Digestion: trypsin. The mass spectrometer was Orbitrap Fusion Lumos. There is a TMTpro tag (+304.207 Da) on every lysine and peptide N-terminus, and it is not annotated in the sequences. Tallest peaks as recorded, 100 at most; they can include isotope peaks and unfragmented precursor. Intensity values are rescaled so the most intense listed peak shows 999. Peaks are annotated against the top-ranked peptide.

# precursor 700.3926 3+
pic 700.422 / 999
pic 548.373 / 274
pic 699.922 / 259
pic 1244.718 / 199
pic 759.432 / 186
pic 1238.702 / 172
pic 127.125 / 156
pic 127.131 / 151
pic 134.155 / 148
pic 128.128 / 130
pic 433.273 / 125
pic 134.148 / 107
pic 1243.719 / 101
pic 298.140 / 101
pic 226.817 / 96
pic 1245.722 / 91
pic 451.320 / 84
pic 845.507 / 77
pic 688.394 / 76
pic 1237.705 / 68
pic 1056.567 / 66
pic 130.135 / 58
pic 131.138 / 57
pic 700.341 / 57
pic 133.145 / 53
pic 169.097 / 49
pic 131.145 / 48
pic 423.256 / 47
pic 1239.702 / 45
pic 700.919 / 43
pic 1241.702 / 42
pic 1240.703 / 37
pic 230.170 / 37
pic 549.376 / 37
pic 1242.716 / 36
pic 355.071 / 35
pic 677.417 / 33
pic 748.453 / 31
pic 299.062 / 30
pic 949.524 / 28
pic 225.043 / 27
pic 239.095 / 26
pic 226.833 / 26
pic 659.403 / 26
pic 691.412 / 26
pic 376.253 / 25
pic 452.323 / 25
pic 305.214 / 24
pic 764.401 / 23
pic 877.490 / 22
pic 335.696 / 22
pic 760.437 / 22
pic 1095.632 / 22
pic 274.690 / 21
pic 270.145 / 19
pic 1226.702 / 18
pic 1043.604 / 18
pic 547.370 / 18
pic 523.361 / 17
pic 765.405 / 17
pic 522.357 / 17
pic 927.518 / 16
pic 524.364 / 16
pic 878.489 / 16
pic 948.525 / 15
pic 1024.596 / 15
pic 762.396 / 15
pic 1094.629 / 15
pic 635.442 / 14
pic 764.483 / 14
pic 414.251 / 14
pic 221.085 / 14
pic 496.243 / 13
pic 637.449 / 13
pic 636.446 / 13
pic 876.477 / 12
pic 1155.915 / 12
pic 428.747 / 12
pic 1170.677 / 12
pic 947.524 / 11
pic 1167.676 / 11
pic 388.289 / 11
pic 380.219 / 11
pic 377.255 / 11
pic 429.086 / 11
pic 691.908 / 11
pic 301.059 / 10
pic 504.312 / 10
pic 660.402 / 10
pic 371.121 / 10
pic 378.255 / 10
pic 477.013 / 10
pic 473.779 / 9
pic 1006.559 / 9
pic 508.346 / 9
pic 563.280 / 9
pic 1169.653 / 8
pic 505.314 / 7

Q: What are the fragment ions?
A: {"127.125": "tag reporter", "127.131": "tag reporter", "128.128": "tag reporter", "130.135": "tag reporter", "131.138": "tag reporter", "131.145": "tag reporter", "133.145": "tag reporter", "134.148": "tag reporter", "134.155": "tag reporter", "169.097": "int AP", "270.145": "int TPA", "274.690": "y(2)(2+)", "298.140": "int PAE", "305.214": "cleaved tag", "414.251": "y(5)-H2O(2+)", "423.256": "y(5)(2+)", "433.273": "b(1)", "451.320": "y(1)", "452.323": "y(1) iso1", "473.779": "y(6)(2+)", "496.243": "int PAEPT", "548.373": "y(2)", "549.376": "y(2) iso1", "659.403": "y(3)-H2O", "660.402": "a(4)", "677.417": "y(3)", "688.394": "b(4)", "748.453": "y(4)", "759.432": "b(5)", "760.437": "b(5) iso1", "845.507": "y(5)", "927.518": "b(7)", "1043.604": "y(7)", "1056.567": "b(8)"}

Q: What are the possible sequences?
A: QPSAAPAEPTPAEPK
Match probability: 99%
Alternative assignments: nothing close

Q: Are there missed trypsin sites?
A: No missed cleavages.

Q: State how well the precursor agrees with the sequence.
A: With a calculated m/z of 700.3925, the error comes to +0.2 ppm.

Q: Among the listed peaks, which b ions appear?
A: b1, b4, b5, b7 and b8.